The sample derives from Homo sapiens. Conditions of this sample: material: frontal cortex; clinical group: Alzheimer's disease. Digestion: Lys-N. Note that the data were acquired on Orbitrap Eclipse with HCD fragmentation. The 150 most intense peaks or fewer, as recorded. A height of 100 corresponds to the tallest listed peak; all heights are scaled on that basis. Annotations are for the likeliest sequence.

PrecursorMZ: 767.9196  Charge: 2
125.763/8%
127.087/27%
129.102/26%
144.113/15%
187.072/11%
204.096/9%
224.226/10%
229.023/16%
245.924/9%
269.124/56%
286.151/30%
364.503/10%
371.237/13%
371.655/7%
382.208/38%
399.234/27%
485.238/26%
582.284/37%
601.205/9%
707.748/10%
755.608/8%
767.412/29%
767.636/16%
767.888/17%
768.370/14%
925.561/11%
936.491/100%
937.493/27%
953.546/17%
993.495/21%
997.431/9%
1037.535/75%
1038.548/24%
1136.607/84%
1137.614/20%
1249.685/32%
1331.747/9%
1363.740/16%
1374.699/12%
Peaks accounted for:
y2: 204.096
y5: 485.238
y6: 582.284
y9: 936.491
y10: 1037.535
y11: 1136.607
y12: 1249.685
y13: 1363.740
b2: 286.151
b3: 399.234
b8: 953.546
b12: 1331.747
y2-17: 187.072
b2-17: 269.124
b3-17: 382.208
a1: 144.113
a3: 371.237
a8: 925.561
y9 isotope: 937.493
y11 isotope: 1137.614
ID: [Carbamyl]-KNIVTPRTPPPSQG (80%); or K[Carbamyl]NIVTPRTPPPSQG (5%)